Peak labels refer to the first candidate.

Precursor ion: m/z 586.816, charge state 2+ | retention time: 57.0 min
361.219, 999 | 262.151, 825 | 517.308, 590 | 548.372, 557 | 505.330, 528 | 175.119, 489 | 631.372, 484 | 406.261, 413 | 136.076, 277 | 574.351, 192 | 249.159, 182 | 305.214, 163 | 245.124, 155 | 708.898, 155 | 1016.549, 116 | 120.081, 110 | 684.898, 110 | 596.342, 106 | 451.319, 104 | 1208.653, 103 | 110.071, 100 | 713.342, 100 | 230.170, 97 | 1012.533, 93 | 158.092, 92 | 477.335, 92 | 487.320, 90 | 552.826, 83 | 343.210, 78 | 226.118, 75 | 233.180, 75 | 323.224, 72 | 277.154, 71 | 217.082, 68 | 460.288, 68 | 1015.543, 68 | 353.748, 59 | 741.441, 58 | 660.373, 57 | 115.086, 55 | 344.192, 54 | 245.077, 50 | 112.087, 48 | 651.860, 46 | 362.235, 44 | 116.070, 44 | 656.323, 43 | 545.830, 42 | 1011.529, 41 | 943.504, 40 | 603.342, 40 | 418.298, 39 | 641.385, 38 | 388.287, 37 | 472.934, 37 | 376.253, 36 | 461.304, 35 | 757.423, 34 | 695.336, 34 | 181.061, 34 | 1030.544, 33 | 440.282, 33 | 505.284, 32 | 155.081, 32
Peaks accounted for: 175.119 is y1 +R; 262.151 is y2 +S; 361.219 is y3 +V; 460.288 is y4 +V; 517.308 is y5 +G; 406.261 is b1 +(tmtpro)-T; 505.330 is b2 +V; 656.323 is b3 +C(triox); 713.342 is b4 +G; 158.092 is y1-NH3; 245.124 is y2-NH3; 343.210 is y3-H2O; 344.192 is y3-NH3; 487.320 is b2-H2O; 695.336 is b4-H2O; 477.335 is a2; 112.087 is imm(R-NH3); 305.214 is whole tag
Proposed sequence: (tmtpro)-TVC(triox)GVVSR
Posterior probability: 90%
Formula: C41[13C]7H86N12[15N]2O17S | Share of listed intensity explained: 53% | Backbone bonds with an ion: 7 of 7 | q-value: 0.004 | Source protein: Hexokinase-1 (HK1, P19367) | Organism: Homo sapiens | Observed mass: 1171.617 Da

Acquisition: Biological source: Homo sapiens. Protease for the digest: trypsin. MS instrument: Orbitrap Exploris 480 | fragmentation: HCD.